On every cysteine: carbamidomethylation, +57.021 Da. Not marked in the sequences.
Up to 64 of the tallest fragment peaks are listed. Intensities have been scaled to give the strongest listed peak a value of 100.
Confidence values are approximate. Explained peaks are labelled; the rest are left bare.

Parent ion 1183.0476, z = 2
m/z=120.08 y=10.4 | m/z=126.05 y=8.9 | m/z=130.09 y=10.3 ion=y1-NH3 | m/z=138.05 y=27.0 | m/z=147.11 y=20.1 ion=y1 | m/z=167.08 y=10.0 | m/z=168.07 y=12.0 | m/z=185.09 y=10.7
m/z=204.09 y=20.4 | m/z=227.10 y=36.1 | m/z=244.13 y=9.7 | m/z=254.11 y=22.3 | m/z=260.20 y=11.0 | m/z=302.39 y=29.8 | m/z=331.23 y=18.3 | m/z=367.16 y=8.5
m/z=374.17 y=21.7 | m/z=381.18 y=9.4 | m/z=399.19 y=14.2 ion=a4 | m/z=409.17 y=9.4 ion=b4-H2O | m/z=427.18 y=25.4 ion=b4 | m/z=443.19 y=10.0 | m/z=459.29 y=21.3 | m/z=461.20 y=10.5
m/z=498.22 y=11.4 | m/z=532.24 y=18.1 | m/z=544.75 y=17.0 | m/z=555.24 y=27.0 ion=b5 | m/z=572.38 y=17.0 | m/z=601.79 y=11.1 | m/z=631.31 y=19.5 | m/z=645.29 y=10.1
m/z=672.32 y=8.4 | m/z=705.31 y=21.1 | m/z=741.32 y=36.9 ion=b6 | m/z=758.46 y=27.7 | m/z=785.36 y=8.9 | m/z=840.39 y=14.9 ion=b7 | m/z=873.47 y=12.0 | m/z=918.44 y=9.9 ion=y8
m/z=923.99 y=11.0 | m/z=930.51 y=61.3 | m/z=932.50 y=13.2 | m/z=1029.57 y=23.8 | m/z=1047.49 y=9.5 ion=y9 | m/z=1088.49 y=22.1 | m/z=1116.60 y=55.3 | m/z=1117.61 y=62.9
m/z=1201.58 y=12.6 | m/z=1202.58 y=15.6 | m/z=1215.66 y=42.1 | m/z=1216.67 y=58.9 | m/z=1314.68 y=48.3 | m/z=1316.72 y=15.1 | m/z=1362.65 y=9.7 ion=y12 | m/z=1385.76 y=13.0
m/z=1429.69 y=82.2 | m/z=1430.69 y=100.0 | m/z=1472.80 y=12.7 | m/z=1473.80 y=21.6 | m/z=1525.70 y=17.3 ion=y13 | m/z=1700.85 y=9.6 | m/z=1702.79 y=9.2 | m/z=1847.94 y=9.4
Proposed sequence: (-17.03)-QDSIQWVYDSLESAQEDIQK (90%)
PTMs: cyclisation to pyroglutamate on the N-terminus | Chemical formula: C103H153N25O39 | Precursor mass error: +2.1 ppm | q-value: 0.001 | Precursor neutral mass: 2364.081 Da | Order taken from the database: Q1-I4, D9-L11, S13-Q19
Likely interfering peptide: TGSESSRPNTALLDPSSPEFSAVVSVGDWLQAIK/3 at m/z 1182.60, with y2 260.20, y3 331.23, y4 459.29, y5 572.38, b7 705.31, y6 758.46, y7 873.47, y8 930.51, y9 1029.57, b11 1088.49, y10 1116.60, b12 1201.58, y11 1215.66, y13 1385.76, b14 1429.69, y14 1472.80

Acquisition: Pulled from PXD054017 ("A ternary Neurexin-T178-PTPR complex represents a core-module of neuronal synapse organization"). The study covers Mus musculus and Rattus norvegicus. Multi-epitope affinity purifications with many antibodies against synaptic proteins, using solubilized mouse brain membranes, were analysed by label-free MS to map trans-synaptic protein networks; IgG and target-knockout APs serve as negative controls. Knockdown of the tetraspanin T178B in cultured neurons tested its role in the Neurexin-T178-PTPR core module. Experimental condition: material: brain membrane fraction; treatment: none (input membranes); method: Q Exactive HF-X, HCD top25. Proteolytic enzyme: trypsin. Fragmentation mode: HCD.